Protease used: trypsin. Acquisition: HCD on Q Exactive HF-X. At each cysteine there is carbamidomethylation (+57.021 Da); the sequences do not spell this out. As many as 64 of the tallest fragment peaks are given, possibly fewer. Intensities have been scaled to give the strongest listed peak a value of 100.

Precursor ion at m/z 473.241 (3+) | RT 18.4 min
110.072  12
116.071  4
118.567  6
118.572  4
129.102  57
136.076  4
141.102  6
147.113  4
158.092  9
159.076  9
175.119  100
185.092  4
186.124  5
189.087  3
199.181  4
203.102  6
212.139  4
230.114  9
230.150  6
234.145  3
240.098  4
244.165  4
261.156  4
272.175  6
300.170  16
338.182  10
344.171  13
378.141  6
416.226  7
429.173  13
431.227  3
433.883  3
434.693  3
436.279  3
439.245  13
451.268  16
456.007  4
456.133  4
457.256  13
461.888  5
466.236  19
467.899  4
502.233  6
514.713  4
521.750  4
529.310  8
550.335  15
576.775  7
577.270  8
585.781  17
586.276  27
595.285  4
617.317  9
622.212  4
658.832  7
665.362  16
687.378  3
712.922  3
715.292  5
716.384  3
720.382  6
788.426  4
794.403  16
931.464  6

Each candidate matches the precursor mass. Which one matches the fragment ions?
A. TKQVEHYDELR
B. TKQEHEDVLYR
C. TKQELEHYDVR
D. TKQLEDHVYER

Candidate B: TKQEHEDVLYR. Compare the matched b and y ions: 3 for A, 11 for B, 5 for C and 3 for D.

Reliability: confident
Explained peaks:
175.119: y1+
338.182: y2+
451.268: y3+
550.335: y4+
665.362: y5+
794.403: y6+
931.464: y7+
466.236: y7++
658.832: y10++
230.150: b2+
434.693: b7++
158.092: y1-NH3+
521.750: y8-H2O++
585.781: y9-H2O++
586.276: y9-NH3++
212.139: b2-H2O+
110.072: imm. H
136.076: imm. Y